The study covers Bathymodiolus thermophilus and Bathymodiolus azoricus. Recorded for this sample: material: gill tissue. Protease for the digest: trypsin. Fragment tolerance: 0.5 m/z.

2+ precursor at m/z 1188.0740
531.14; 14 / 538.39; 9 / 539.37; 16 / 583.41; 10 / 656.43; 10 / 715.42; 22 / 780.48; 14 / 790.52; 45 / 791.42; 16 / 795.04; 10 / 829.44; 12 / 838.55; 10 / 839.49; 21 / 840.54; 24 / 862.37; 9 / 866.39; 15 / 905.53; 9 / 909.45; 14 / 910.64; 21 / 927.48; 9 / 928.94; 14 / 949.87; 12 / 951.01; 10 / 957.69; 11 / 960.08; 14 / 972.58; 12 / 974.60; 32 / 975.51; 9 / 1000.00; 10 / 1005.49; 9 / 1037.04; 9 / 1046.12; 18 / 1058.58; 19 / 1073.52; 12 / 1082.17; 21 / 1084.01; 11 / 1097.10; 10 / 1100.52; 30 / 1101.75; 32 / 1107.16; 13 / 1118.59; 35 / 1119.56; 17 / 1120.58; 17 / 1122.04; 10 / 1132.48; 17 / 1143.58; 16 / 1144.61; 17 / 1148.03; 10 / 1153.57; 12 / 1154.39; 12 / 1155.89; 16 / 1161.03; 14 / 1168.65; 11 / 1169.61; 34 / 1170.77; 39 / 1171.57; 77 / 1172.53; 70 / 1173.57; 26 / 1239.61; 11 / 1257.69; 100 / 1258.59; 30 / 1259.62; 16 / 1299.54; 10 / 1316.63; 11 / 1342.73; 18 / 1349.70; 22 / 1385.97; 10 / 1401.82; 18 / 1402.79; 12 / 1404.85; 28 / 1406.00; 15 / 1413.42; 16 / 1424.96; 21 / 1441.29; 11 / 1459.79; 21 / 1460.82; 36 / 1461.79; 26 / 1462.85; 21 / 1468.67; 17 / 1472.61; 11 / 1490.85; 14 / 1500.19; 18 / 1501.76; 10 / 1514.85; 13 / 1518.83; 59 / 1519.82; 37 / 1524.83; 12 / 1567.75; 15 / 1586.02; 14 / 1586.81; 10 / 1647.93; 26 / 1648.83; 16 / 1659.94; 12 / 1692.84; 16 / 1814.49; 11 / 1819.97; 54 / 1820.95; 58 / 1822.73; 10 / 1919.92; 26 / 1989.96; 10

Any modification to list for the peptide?
No, nothing to report.

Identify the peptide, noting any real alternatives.
GLNTAVGDEGGFAPDLASNEEAIK [0.99]

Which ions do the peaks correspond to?
538.39 is b6-18, 539.37 is b6-17, 790.52 is y7, 791.42 is y7+i, 829.44 is a9, 839.49 is b9-18, 840.54 is b9-17, 910.64 is y18(2+), 960.08 is y19(2+), 974.60 is y9, 975.51 is y9+i, 1046.12 is y21(2+), 1100.52 is b12-18, 1118.59 is b12, 1119.56 is b12+i, 1168.65 is y11-18, 1169.61 is y11-17, 1171.57 is b13-18, 1172.53 is b13-18+i, 1257.69 is y12, 1258.59 is y12+i, 1401.82 is b15, 1402.79 is b15+i, 1404.85 is y13, 1406.00 is y13+i, 1461.79 is y14, 1462.85 is y14+i, 1501.76 is y15-17, 1514.85 is b16, 1518.83 is y15, 1519.82 is y15+i, 1567.75 is b17-18, 1647.93 is y16, 1648.83 is y16+i, 1819.97 is y18, 1820.95 is y18+i, 1989.96 is y20

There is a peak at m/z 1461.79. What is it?
m/z 1461.79 is due to y14, that is, the last 14 residues (GFAPDLASNEEAIK), charge 1+.

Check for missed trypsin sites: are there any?
There are none.